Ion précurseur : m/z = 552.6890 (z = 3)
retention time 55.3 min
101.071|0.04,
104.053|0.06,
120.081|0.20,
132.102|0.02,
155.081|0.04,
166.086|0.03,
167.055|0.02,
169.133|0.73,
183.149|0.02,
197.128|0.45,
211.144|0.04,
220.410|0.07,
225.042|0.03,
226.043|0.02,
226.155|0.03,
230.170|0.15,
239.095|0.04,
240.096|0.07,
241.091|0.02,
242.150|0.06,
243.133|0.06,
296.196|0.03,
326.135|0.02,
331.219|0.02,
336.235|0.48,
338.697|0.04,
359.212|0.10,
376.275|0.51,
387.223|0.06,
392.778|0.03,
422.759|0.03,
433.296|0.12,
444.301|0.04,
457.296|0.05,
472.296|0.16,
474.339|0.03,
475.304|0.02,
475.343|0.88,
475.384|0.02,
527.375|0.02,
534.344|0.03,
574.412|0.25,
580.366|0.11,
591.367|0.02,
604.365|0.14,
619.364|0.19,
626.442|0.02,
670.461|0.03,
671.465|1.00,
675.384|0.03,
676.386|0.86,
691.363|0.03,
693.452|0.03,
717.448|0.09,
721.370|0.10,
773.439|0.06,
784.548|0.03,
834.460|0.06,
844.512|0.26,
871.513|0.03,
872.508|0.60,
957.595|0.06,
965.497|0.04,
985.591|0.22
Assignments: {"376.275": "y1 +K[+229.1629]", "475.343": "y2 +V", "574.412": "y3 +V", "671.465": "y4 +P", "336.235": "y4^2", "784.548": "y5 +L", "392.778": "y5^2", "359.212": "b1 +[+229.1629]-E", "472.296": "b2 +I", "619.364": "b3 +F", "676.386": "b4 +G", "773.439": "b5 +P", "872.508": "b6 +V", "985.591": "b7 +L", "331.219": "a1", "444.301": "a2", "591.367": "a3", "844.512": "a6", "957.595": "a7", "155.081": "internal GP", "169.133": "internal PV-28", "183.149": "internal LP-28", "197.128": "internal PV", "211.144": "internal LP", "296.196": "internal PVV", "120.081": "imm F", "230.170": "cleaved tag"}
Likeliest peptide: [+229.1629]-EIFGPVLPVVK[+229.1629] - 0.99
Mods: a TMT 6/10/11-plex tag on the N-terminus and a TMT 6/10/11-plex tag on K11; Elemental formula: C75[13C]8H136N14[15N]2O18; Theoretical neutral mass: 1655.0428 Da; Precursor error: +1.5 ppm; Explained intensity: 81%; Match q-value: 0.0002; Observed mass: 1655.045 Da; Order not fixed by the main ion series: none

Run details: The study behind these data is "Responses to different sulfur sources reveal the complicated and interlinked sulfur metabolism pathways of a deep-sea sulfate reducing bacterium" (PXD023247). Derived from Oceanidesulfovibrio marinus. The peptides come from proteins digested with trypsin. Which instrument and fragmentation? Q Exactive Plus and HCD.